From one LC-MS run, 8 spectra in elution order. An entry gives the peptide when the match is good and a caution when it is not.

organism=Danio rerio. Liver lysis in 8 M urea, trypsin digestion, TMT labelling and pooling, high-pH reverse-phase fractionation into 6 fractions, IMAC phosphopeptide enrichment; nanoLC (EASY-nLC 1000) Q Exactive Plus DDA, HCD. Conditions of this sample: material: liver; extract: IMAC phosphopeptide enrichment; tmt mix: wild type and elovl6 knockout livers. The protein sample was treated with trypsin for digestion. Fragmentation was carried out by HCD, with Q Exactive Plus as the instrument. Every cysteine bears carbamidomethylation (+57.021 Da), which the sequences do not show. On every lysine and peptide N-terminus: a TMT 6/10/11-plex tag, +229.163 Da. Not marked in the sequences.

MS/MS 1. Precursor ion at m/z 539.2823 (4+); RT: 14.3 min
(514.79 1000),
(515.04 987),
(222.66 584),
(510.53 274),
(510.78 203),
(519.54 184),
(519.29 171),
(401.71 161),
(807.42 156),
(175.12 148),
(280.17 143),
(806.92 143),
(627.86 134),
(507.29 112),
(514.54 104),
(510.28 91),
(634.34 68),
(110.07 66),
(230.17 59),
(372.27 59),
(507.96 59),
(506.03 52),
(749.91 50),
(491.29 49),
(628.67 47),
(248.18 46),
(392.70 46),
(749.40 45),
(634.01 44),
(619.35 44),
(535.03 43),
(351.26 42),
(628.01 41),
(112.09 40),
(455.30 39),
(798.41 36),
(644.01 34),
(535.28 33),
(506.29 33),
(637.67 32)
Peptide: KRPS[+79.9663]TEDQDDLRR [85%]; or KRPST[+79.9663]EDQDDLRR [10%]
These differ only in where the modification sits.
Elemental formula: C80[13C]8H151N26[15N]2O32P | Protein match: Cyclin-dependent kinase inhibitor 1B (cdkn1ba, Q5RGY9)
Peak labels, taking the likeliest candidate: 112.09 -> imm. R-NH3; 175.12 -> y1; 222.66 -> y3++; 230.17 -> intact tag; 280.17 -> y4++; 372.27 -> b2++; 392.70 -> y6-H2O++; 401.71 -> y6++; 455.30 -> b4-H3PO4++; 514.79 -> precursor-H3PO4++++; 515.04 -> precursor-H3PO4++++ iso1; 535.03 -> precursor-NH3++++; 535.28 -> precursor-NH3++++ iso1; 627.86 -> b7-H3PO4++; 749.40 -> b9-H3PO4++; 749.91 -> b9-H3PO4++ iso1; 806.92 -> b10-H3PO4++; 807.42 -> b10-H3PO4++ iso1

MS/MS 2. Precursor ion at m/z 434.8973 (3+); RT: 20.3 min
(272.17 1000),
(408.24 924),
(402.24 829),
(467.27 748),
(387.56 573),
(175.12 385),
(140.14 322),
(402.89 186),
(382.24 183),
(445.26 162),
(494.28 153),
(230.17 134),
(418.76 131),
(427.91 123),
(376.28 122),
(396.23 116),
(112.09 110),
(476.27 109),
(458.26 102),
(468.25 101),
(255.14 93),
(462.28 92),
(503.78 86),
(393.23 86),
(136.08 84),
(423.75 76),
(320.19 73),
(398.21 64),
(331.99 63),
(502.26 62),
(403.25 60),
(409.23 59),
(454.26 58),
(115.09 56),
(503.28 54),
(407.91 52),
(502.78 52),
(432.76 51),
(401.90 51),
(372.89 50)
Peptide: YTLRTS[+79.9663]PR [98%]
Elemental formula: C51[13C]4H93N15[15N]O18P | Protein match: ZZ-type zinc finger-containing protein 3 (zzz3, A5PMR0)
Peak labels: 112.09 -> imm. R-NH3; 136.08 -> imm. Y; 175.12 -> y1; 230.17 -> intact tag; 255.14 -> y2-NH3; 272.17 -> y2; 382.24 -> b4++; 393.23 -> b1; 402.24 -> precursor-H3PO4+++; 423.75 -> b5-H2O++; 432.76 -> b5++; 467.27 -> b6-H3PO4++; 476.27 -> b2-H2O; 494.28 -> b2

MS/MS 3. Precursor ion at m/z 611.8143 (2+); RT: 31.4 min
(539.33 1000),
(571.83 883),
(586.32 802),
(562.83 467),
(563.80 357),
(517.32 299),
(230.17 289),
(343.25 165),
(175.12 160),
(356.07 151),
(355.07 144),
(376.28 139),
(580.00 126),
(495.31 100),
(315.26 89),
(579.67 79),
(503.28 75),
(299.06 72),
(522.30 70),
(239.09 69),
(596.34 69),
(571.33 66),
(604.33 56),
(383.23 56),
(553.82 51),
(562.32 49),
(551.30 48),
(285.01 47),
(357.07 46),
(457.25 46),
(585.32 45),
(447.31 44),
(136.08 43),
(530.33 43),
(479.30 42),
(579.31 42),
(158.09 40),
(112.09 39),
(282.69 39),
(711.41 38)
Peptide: LCT[+79.9663]PPLGR [98%]
Elemental formula: C47[13C]4H89N13[15N]O16PS | Protein match: Pleckstrin homology domain-containing family N member 1 (plekhn1, E7FEZ0)
Peak labels: 112.09 -> imm. R-NH3; 158.09 -> y1-NH3; 175.12 -> y1; 230.17 -> intact tag; 315.26 -> a1; 343.25 -> b1; 503.28 -> b2; 522.30 -> y5-NH3; 539.33 -> y5; 562.83 -> precursor-H3PO4++; 586.32 -> b3-H3PO4

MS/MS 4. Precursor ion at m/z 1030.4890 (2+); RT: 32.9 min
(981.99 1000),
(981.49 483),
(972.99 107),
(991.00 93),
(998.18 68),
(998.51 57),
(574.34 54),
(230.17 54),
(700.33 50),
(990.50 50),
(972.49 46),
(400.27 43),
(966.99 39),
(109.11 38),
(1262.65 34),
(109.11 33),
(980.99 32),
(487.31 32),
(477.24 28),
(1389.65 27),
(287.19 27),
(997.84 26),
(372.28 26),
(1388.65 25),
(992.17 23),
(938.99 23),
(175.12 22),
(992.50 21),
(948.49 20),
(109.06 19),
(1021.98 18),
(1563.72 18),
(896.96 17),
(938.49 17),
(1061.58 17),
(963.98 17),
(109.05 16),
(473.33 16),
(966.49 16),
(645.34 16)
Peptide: GISSPYNLSNPGS[+79.9663]ASGSR [90%]; or GISSPYNLSNPGSAS[+79.9663]GSR [5%]
These differ only in where the modification sits.
Elemental formula: C80[13C]4H136N24[15N]O33P | Protein match: Desmoplakin-B (dspb, A0A8M9PQ61)
Peak labels, taking the likeliest candidate: 175.12 -> y1; 230.17 -> intact tag; 287.19 -> b1; 372.28 -> a2; 400.27 -> b2; 477.24 -> y5; 487.31 -> b3; 574.34 -> b4; 700.33 -> y8-H3PO4; 948.49 -> b7; 981.49 -> precursor-H3PO4++; 981.99 -> precursor-H3PO4++ iso1; 1021.98 -> precursor-NH3++; 1061.58 -> b8; 1262.65 -> b10; 1388.65 -> y14-H3PO4; 1389.65 -> y14-H3PO4 iso1

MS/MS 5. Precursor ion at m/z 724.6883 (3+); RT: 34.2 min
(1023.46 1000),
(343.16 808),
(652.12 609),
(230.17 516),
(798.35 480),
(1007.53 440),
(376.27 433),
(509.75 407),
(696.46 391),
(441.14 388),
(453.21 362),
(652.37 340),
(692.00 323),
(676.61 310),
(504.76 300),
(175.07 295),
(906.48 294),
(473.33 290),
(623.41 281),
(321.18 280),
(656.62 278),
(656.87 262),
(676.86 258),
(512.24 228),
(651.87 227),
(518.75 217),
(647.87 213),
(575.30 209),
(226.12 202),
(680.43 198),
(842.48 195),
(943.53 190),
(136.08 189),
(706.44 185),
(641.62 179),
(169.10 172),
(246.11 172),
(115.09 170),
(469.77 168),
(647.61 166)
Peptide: RGS[+79.9663]EPSLLPQGAYSMNR [75%]; or RGSEPS[+79.9663]LLPQGAYSMNR [10%]
These differ only in where the modification sits.
Protein match: RING-type E3 ubiquitin transferase (mkrn4, A0A8M2BED9)
Peak labels, taking the likeliest candidate: 136.08 -> imm. Y; 230.17 -> intact tag; 321.18 -> b4-H3PO4++; 453.21 -> b6-H2O++; 469.77 -> b7-H3PO4++; 509.75 -> b7-H2O++; 512.24 -> y9++; 518.75 -> b7++; 575.30 -> b8++; 798.35 -> y7; 1023.46 -> y9

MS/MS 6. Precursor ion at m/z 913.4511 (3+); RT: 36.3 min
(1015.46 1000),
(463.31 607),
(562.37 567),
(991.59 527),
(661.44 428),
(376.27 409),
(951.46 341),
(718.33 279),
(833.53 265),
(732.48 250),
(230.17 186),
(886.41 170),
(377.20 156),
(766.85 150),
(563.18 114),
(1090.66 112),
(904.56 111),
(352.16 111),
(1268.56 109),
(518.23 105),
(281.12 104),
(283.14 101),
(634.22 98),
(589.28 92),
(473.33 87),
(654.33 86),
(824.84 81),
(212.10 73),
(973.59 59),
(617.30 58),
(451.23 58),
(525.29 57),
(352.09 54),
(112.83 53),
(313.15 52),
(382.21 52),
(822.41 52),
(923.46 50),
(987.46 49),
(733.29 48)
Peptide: M[+15.9949]PDEPAEPSS[+79.9663]PNAVSATAVVSK [75%]; or M[+15.9949]PDEPAEPS[+79.9663]SPNAVSATAVVSK [20%]
These differ only in where the modification sits.
Protein match: Bromodomain-containing protein 3b isoform X1 (brd3b, A0AC58JHJ2)
Peak labels, taking the likeliest candidate: 212.10 -> PN internal; 230.17 -> intact tag; 283.14 -> PNA internal; 352.09 -> PSS[+79.9663] internal; 376.27 -> y1; 377.20 -> b1; 382.21 -> PNAV internal; 463.31 -> y2; 525.29 -> b3-CH4SO; 562.37 -> y3; 563.18 -> PSS[+79.9663]PN internal; 589.28 -> b3; 634.22 -> PSS[+79.9663]PNA internal; 654.33 -> b4-CH4SO; 661.44 -> y4; 718.33 -> b4; 732.48 -> y5; 822.41 -> b6-CH4SO; 833.53 -> y6; 886.41 -> b6; 904.56 -> y7; 951.46 -> b7-CH4SO; 973.59 -> y8-H2O; 987.46 -> a7; 991.59 -> y8; 1015.46 -> b7; 1090.66 -> y9; 1268.56 -> b10-H3PO4

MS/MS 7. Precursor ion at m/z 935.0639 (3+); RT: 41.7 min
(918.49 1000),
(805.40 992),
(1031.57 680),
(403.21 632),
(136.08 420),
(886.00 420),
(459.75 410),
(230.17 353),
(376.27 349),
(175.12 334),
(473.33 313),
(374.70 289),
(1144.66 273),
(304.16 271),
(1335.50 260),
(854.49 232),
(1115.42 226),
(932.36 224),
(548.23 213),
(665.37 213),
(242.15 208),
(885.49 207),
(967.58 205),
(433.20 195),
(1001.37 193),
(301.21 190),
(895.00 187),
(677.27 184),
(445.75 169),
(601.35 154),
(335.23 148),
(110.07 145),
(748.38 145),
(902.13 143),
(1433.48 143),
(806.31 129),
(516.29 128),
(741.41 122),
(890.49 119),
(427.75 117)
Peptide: VQSGM[+15.9949]GLILQGYNS[+79.9663]GS[+79.9663]EEDEER [85%]; or VQSGM[+15.9949]GLILQGY[+79.9663]NSGS[+79.9663]EEDEER [15%]
These differ only in where the modification sits.
Elemental formula: C106[13C]4H178N29[15N]O49P2S | Protein match: Serine/threonine-protein kinase PRP4 homolog (prpf4bb, A0AB32TIC0)
Peak labels, taking the likeliest candidate: 136.08 -> imm. Y; 175.12 -> y1; 230.17 -> intact tag; 242.15 -> LQ internal; 304.16 -> y2; 433.20 -> y3; 548.23 -> y4; 601.35 -> b4; 677.27 -> y5; 741.41 -> b6-CH4SO; 748.38 -> b5; 805.40 -> b6; 806.31 -> y6; 854.49 -> b7-CH4SO; 890.49 -> a7; 918.49 -> b7; 932.36 -> y8-H3PO4; 967.58 -> b8-CH4SO; 1031.57 -> b8; 1144.66 -> b9; 1433.48 -> y12-H3PO4

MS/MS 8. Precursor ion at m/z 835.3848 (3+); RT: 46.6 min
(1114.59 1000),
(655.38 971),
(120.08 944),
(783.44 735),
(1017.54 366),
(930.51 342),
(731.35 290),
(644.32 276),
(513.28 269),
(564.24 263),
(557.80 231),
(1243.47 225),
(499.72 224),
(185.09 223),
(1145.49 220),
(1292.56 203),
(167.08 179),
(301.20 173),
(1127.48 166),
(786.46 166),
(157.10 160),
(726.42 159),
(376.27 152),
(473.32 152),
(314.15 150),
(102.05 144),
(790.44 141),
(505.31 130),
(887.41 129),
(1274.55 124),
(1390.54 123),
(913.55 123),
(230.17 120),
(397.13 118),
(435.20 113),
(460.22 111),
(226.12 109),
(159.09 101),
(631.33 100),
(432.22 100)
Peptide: APDMSS[+79.9663]SEEFPSFGAPVAAAAR [55%]; or APDMSSS[+79.9663]EEFPSFGAPVAAAAR [40%]
These differ only in where the modification sits.
Protein match: Vigilin (hdlbpa, A0A8M2BDG6)
Peak labels, taking the likeliest candidate: 102.05 -> imm. E; 120.08 -> imm. F; 157.10 -> PS-CO internal; 167.08 -> PS-H2O internal; 185.09 -> PS internal; 226.12 -> GAP internal; 230.17 -> intact tag; 301.20 -> b1; 460.22 -> PSFGA internal; 513.28 -> b3; 557.80 -> y12++; 631.33 -> y13++; 644.32 -> b4; 655.38 -> y7; 726.42 -> y8; 731.35 -> b5; 783.44 -> y9; 930.51 -> y10; 1017.54 -> y11; 1114.59 -> y12; 1145.49 -> b9-H3PO4; 1243.47 -> b9; 1292.56 -> b10-H3PO4; 1390.54 -> b10